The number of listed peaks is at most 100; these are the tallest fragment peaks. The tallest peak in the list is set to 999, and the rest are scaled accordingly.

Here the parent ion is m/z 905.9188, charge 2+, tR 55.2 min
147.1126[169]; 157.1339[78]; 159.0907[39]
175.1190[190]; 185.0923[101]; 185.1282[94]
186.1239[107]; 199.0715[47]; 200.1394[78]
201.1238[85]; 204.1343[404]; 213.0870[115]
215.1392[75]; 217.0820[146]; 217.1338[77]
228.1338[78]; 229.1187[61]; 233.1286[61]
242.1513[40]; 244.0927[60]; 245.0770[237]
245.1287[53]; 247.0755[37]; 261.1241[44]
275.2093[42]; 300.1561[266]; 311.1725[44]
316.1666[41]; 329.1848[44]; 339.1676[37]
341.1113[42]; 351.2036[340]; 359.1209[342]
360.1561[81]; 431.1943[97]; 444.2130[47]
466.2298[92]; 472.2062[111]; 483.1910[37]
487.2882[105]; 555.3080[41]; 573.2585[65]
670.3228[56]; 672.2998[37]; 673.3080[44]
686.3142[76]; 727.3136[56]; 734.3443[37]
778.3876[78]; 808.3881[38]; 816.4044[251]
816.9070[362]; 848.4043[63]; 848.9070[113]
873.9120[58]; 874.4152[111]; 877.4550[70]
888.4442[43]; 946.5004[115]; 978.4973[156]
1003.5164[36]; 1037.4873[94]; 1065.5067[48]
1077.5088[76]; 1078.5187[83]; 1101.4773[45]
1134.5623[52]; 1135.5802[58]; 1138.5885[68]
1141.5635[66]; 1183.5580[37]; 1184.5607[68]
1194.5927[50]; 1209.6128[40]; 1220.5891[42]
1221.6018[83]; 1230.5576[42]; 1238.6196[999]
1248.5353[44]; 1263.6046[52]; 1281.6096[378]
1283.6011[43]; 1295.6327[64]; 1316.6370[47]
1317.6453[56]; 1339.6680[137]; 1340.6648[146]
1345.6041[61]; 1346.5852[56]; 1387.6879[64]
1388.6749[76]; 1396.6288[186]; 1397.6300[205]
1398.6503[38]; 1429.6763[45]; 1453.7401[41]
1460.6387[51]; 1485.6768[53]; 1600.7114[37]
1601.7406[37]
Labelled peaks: 147.1126: y1, 185.0923: a2, 186.1239: y2-18, 204.1343: y2, 213.0870: b2, 351.2036: y3, 360.1561: b3, 431.1943: b4, 466.2298: y4, 673.3080: b11^2, 686.3142: y6, 816.4044: y14-64^2, 816.9070: y14-64^2 M+1, 848.4043: y14^2, 848.9070: y14^2 M+1, 1077.5088: y9, 1078.5187: y9 M+1, 1281.6096: b11-64, 1316.6370: y11-64, 1317.6453: y11-64 M+1, 1345.6041: b11, 1387.6879: y12-64, 1396.6288: b12-64, 1397.6300: b12-64 M+1, 1460.6387: b12
Candidate sequences:
* DPFAM[Oxidation]RPFFGYN[Deamidated]FGK: 0.99
Modified residues: oxidation on M5 and deamidation on N12
Calculated monoisotopic mass: 1809.8185 Da
Precursor mass error: +2.5 ppm
Share of listed intensity explained: 36%
Observed mass: 1809.823 Da
Residues whose order the peaks leave open: M5-R6, P7-F9, G10-Y11

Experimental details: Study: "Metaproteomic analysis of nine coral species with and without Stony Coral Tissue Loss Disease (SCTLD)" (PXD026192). Experimental condition: organism: Pseudodiploria clivosa; material: coral nubbin (tissue with skeleton). Enzyme: trypsin. Analysis was carried out on Orbitrap Fusion Lumos.